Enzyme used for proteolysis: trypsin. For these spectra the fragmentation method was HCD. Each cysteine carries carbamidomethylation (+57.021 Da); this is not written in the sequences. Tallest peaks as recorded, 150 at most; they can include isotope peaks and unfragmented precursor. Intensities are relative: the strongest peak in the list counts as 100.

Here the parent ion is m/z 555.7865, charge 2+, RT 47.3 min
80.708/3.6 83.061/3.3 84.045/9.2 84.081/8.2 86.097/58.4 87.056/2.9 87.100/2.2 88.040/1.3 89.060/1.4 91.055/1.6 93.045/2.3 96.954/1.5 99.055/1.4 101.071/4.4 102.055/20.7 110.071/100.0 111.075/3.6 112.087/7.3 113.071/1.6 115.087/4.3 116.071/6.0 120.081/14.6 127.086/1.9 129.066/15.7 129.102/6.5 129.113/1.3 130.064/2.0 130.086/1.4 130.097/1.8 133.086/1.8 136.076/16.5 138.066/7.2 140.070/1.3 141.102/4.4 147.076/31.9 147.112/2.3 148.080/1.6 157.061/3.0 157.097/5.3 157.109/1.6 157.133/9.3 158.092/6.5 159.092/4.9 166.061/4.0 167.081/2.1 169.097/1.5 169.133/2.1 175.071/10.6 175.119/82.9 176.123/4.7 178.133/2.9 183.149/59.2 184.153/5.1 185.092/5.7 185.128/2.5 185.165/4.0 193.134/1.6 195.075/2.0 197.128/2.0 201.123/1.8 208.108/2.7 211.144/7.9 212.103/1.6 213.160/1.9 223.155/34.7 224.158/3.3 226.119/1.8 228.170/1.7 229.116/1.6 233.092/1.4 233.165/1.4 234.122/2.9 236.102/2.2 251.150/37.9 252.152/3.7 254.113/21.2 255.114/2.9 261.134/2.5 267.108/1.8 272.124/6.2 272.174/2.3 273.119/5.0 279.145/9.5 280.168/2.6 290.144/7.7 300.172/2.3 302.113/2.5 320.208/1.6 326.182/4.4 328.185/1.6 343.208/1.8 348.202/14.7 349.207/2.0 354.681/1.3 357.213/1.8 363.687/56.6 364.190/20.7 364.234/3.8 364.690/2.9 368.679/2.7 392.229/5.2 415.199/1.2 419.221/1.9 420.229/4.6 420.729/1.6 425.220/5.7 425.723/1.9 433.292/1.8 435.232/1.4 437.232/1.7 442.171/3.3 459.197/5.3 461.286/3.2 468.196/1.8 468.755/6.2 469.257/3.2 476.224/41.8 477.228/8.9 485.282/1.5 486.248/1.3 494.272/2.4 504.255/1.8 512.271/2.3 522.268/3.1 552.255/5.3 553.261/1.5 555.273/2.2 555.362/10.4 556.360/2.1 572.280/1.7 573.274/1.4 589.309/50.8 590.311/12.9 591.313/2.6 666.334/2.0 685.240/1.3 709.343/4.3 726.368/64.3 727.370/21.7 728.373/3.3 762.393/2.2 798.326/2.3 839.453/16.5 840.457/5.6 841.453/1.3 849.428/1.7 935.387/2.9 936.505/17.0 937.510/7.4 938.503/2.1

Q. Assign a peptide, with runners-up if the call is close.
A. SSPIHIWDR (firm)

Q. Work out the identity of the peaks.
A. immonium H 110.071, y1 175.119, y5 726.368, int. PI-CO 183.149, immonium L/I 86.097, y5++ 363.687, y4 589.309, y3 476.224, int. IH 251.150, int. IH-CO 223.155, a2 147.076, y5 isotope 727.370, b3-H2O 254.113, y5++ isotope 364.190, y7 936.505, y6 839.453, int. PIH 348.202, y4 isotope 590.311, b2 175.071, y3 isotope 477.228, int. PI 211.144, y2 290.144, y7 isotope 937.510, immonium R-NH3 112.087, y1-NH3 158.092, b3 272.124, y7++ 468.755, int. SP 185.092, y6 isotope 840.457, int. HIWD 552.255, int. SP-CO 157.097, y3-NH3 459.197, int. PI-CO isotope 184.153, y2-NH3 273.119, immonium W 159.092, y1 isotope 176.123, y6++ 420.229, y5-NH3 709.343, int. IHI 364.234, int. IH isotope 252.152, immonium H isotope 111.075, int. IH-CO isotope 224.158, y5 2nd isotope 728.373, y7++ isotope 469.257, int. PIHI 461.286, b5 522.268, b2-H2O 157.061, y5++ 2nd isotope 364.690, b3-H2O isotope 255.114, y4 2nd isotope 591.313, int. WD 302.113, a5 494.272, int. IW-CO 272.174, int. IW 300.172, y8++ 512.271, int. PIHIWD 762.393, immonium L/I isotope 87.100, int. SP-H2O 167.081, int. PIH isotope 349.207, b5-H2O 504.255, int. HIW 437.232, y4-NH3 572.280, y6++ isotope 420.729, y1-H2O 157.109, a2 isotope 148.080, int. HIWD isotope 553.261, int. SPIH 435.232, immonium D 88.040, immonium R 129.113, y5-H2O++ 354.681, y6 2nd isotope 841.453, int. IWD 415.199

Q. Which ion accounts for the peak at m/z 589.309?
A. m/z 589.309 is due to y4, that is, the last 4 residues (IWDR), charge 1+.